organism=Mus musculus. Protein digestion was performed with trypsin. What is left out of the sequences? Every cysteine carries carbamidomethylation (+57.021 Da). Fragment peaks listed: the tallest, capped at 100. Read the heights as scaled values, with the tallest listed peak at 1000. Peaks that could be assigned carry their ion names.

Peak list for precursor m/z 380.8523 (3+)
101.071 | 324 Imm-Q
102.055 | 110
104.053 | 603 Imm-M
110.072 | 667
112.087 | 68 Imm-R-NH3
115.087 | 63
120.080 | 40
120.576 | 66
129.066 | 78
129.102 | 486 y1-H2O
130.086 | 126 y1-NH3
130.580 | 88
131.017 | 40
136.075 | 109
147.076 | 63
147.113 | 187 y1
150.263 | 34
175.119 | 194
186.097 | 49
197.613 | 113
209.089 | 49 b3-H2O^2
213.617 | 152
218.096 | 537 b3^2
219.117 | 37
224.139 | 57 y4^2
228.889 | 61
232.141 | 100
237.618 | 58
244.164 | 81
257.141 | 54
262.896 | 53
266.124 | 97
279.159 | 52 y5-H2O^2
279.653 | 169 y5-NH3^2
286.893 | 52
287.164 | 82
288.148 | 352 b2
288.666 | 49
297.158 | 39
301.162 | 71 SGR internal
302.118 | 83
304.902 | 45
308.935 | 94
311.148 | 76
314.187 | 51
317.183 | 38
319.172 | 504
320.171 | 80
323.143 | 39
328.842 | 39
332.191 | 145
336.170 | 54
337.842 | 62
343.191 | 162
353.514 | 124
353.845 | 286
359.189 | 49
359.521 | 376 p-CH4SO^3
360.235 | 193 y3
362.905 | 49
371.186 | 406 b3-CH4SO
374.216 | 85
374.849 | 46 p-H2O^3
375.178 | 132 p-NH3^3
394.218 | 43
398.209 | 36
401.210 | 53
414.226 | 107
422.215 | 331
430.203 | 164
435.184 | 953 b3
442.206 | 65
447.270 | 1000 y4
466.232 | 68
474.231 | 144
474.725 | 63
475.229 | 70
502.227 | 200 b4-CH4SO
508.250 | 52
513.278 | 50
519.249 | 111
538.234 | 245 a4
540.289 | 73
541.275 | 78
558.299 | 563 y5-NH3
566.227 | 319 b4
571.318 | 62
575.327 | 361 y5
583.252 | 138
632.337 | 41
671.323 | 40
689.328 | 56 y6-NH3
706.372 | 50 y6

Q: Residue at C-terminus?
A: Lysine, symbol K.

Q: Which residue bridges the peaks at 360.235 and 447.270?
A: The gap comes to 87.035. The residue that fits is serine (S), residue mass 87.032.

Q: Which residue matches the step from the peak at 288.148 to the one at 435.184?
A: The separation is 147.036, consistent with methionine (M) with oxidation at residue mass 147.035.

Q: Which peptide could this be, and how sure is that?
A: RMM(ox)MQSGRK
ID confidence: 0.90
Next best: RM(ox)MMQSGRK [0.10]

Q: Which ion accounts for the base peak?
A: m/z 447.270 is identified as y4, representing the last 4 residues (SGRK), charge 1+.

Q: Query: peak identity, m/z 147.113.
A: That's y1 at m/z 147.113, in other words the last residue (K), charge 1+.

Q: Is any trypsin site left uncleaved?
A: The count is 2, after R1 and R8.

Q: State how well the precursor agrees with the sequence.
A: The expected m/z is 380.8527, making the error -1.0 ppm.